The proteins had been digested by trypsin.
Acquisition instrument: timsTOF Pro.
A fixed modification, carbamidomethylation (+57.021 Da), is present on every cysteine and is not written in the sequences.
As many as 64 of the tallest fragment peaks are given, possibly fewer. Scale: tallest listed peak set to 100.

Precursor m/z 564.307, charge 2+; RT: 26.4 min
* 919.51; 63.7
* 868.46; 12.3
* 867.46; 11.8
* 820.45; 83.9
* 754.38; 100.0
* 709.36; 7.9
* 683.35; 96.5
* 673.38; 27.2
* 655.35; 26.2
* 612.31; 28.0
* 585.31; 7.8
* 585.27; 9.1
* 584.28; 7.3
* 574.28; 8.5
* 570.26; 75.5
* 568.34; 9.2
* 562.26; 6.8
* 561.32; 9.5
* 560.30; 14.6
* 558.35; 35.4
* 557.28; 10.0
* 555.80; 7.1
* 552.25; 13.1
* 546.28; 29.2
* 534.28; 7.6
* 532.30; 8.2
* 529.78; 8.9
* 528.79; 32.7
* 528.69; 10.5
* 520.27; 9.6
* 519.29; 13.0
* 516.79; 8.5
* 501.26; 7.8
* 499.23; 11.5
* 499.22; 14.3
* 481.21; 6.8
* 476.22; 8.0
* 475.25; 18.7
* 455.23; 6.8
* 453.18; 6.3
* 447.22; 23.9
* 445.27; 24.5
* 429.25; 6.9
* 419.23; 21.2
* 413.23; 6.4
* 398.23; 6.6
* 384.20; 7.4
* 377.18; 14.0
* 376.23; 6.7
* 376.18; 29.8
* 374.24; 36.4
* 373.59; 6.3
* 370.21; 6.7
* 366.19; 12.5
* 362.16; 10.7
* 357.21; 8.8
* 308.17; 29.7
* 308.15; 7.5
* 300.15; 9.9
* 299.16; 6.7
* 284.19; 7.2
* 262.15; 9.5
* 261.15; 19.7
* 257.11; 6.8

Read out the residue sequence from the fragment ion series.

The precursor ion at m/z 564.307 carries charge 2+, so its neutral mass is 1126.599 Da.

y ions read from the C-terminal end; the starting point is water plus a proton (19.018):
y2 261.15: +242.13 = a gap that could be E + L/I, or K + N
y3 374.24: +113.09 = L/I
y4 445.27: +71.03 = A
y5 558.35: +113.08 = L/I
y6 673.38: +115.03 = D
y7 820.45: +147.07 = F
y8 919.51: +99.06 = V
From the last y ion up to MH+: 208.10 = a gap that could be A + H

Beginning at a proton (1.007), read the b ions from the N-terminus:
b ion 308.17: +307.16 = a gap of unknown composition
b ion 570.26: +262.09 = a gap that could be D + F, or M + M
b ion 683.35: +113.09 = L/I
b ion 754.38: +71.03 = A
b ion 867.46: +113.08 = L/I
Last b ion to MH+ minus water: 242.14 = a gap that could be E + L/I, or K + N

These singly charged ions give only part of the sequence: [208.10 Da]VFDLAL[242.13 Da]. Each L may be isoleucine.

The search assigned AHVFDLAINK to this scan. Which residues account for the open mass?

AH accounts for the 208.10 gap (calc. 208.096).
NK accounts for the 242.13 gap (calc. 242.138).
Peptide mass: 1126.613 Da (calculated).

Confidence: 0.99
Peak assignments: {"261.15": "y2", "300.15": "internal DLA", "308.17": "b3", "357.21": "y3-NH3", "374.24": "y3", "376.18": "internal FDL", "384.20": "internal HVF", "413.23": "internal DLAI", "445.27": "y4", "447.22": "internal FDLA", "475.25": "internal VFDL", "499.22": "internal HVFD", "528.79": "y9^2", "552.25": "b5-H2O", "555.80": "precursor-NH3^2", "558.35": "y5", "570.26": "b5", "655.35": "a6", "673.38": "y6", "683.35": "b6", "754.38": "b7", "820.45": "y7", "867.46": "b8", "868.46": "b8+i", "919.51": "y8"}